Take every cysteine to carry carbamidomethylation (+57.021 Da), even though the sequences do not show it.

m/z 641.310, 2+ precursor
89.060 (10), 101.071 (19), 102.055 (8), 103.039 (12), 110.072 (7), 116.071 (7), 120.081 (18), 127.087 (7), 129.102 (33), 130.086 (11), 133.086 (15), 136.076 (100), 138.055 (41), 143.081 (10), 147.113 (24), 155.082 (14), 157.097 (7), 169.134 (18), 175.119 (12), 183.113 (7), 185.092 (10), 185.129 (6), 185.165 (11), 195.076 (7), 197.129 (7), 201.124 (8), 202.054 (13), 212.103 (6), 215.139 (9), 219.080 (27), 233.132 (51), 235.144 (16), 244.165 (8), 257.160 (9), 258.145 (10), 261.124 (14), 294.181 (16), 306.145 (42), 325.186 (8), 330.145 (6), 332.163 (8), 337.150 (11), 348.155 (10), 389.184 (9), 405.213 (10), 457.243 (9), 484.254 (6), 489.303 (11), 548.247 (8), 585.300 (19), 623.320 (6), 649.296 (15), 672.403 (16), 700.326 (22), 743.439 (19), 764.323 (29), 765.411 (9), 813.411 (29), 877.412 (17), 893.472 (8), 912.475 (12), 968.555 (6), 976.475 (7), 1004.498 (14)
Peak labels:
175.12 y1
548.25 y4
649.30 y5
764.32 y6
877.41 y7
976.48 y8
143.08 b2
306.15 b3
405.21 b4
484.25 y4-CH4SO
585.30 y5-CH4SO
700.33 y6-CH4SO
912.48 y8-CH4SO
813.41 b8-H2O
102.06 immonium E
136.08 immonium Y
Top candidate: AAYVLDTPEM(+15.99)R
Posterior probability: 99%
Mods: oxidation on M10 | Theoretical neutral mass: 1280.6071 Da | Explained intensity: 36% | Backbone bonds with an ion: 7 of 10 | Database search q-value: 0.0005 | Precursor neutral mass: 1280.605 Da

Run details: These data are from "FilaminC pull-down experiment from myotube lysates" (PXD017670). Species in the dataset: Homo sapiens and Mus musculus. Experimental condition: strain: C2 myotubes; material: myotube lysate pull-down eluate (gel band). Enzymatic digestion was performed using trypsin. MS instrument: Q Exactive. These are deconvoluted peaks, so an ion of higher charge, the precursor included, can appear at its 1+ m/z.